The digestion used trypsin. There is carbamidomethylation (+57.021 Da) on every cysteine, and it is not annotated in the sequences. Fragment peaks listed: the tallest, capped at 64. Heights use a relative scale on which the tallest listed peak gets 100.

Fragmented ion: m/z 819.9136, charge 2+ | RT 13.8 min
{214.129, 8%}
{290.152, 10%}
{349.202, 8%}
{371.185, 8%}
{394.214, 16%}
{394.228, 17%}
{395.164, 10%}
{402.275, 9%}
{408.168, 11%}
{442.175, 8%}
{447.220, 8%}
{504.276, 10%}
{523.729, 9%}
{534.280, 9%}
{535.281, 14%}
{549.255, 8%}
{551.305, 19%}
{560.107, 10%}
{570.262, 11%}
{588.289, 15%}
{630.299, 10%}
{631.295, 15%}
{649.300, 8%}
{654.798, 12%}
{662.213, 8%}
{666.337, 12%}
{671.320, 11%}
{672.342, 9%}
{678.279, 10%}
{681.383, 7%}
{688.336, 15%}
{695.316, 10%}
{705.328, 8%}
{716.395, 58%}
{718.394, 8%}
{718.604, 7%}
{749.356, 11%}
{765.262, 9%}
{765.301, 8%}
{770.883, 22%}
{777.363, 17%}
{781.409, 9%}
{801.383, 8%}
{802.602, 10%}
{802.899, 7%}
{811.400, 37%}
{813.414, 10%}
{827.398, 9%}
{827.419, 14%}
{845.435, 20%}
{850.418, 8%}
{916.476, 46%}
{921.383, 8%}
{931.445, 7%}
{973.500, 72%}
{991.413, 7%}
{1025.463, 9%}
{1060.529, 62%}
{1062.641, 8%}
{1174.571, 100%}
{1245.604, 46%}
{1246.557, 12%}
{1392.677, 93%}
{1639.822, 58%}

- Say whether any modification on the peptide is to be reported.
  None.

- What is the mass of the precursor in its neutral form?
  1637.813 Da = 2 × (m/z − 1.00728).

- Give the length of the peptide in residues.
  The peptide has 16 residues.

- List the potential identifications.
  VFFANSGAEANEAALK - 99%

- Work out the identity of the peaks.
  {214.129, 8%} none
{290.152, 10%} none
{349.202, 8%} none
{371.185, 8%} none
{394.214, 16%} b3
{394.228, 17%} none
{395.164, 10%} none
{402.275, 9%} y4
{408.168, 11%} none
{442.175, 8%} none
{447.220, 8%} none
{504.276, 10%} none
{523.729, 9%} none
{534.280, 9%} none
{535.281, 14%} none
{549.255, 8%} none
{551.305, 19%} none
{560.107, 10%} none
{570.262, 11%} none
{588.289, 15%} none
{630.299, 10%} none
{631.295, 15%} none
{649.300, 8%} b6-NH3
{654.798, 12%} none
{662.213, 8%} none
{666.337, 12%} none
{671.320, 11%} none
{672.342, 9%} none
{678.279, 10%} none
{681.383, 7%} none
{688.336, 15%} y14-NH3 2+
{695.316, 10%} none
{705.328, 8%} none
{716.395, 58%} y7
{718.394, 8%} none
{718.604, 7%} none
{749.356, 11%} none
{765.262, 9%} none
{765.301, 8%} none
{770.883, 22%} none
{777.363, 17%} b8-NH3
{781.409, 9%} none
{801.383, 8%} none
{802.602, 10%} none
{802.899, 7%} none
{811.400, 37%} prec-NH3 2+
{813.414, 10%} none
{827.398, 9%} none
{827.419, 14%} y8-H2O
{845.435, 20%} y8
{850.418, 8%} none
{916.476, 46%} y9
{921.383, 8%} none
{931.445, 7%} none
{973.500, 72%} y10
{991.413, 7%} none
{1025.463, 9%} none
{1060.529, 62%} y11
{1062.641, 8%} none
{1174.571, 100%} y12
{1245.604, 46%} y13
{1246.557, 12%} none
{1392.677, 93%} y14
{1639.822, 58%} none

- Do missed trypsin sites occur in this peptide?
  None.

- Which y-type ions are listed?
  y4, y7, y8, y9, y10, y11, y12, y13 and y14.

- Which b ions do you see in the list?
  b3.

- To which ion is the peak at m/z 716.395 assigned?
  m/z 716.395, ion y7, the last 7 residues (ANEAALK), charge 1+.